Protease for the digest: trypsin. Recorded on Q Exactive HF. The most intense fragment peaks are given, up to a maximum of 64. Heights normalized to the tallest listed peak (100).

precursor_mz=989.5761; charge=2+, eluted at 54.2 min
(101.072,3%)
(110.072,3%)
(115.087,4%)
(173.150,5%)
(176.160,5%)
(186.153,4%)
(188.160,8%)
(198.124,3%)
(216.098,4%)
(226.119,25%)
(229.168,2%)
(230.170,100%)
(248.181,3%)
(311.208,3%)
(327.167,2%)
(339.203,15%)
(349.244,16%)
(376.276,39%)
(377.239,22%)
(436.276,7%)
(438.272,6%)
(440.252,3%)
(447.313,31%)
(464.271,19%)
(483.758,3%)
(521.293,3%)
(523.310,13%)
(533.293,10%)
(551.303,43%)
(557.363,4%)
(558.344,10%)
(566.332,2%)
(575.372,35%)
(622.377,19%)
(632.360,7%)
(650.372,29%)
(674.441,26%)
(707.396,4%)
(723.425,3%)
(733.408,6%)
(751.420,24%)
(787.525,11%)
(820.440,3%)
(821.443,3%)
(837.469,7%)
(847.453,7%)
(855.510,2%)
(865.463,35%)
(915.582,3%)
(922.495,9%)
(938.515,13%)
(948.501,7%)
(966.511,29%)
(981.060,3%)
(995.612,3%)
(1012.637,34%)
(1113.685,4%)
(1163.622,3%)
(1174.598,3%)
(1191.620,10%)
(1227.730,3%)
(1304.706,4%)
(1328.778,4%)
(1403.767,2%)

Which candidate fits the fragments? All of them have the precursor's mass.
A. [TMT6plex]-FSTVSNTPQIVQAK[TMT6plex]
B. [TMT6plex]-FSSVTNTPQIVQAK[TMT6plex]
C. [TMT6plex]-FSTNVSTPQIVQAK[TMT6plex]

Candidate B: [TMT6plex]-FSSVTNTPQIVQAK[TMT6plex].

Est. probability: 99%
Ions assigned: immonium Q = 101.072 | internal PQ-CO = 198.124 | internal TN = 216.098 | internal PQ = 226.119 | whole tag = 230.170 | internal TPQ = 327.167 | internal PQI = 339.203 | a1 = 349.244 | y1 = 376.276 | b1 = 377.239 | a2 = 436.276 | internal PQIV = 438.272 | internal TPQI = 440.252 | y2 = 447.313 | b2 = 464.271 | a3 = 523.310 | b3-H2O = 533.293 | b3 = 551.303 | y3-H2O = 557.363 | y3-NH3 = 558.344 | internal PQIVQ = 566.332 | y3 = 575.372 | a4 = 622.377 | b4-H2O = 632.360 | b4 = 650.372 | y4 = 674.441 | a5 = 723.425 | b5-H2O = 733.408 | b5 = 751.420 | y5 = 787.525 | a6 = 837.469 | b6-H2O = 847.453 | b6 = 865.463 | y6 = 915.582 | a7 = 938.515 | b7-H2O = 948.501 | b7 = 966.511 | parent-NH3++ = 981.060 | y7-NH3 = 995.612 | y7 = 1012.637 | y8 = 1113.685 | a9 = 1163.622 | b9-NH3 = 1174.598 | b9 = 1191.620 | y9 = 1227.730 | b10 = 1304.706 | y10 = 1328.778 | b11 = 1403.767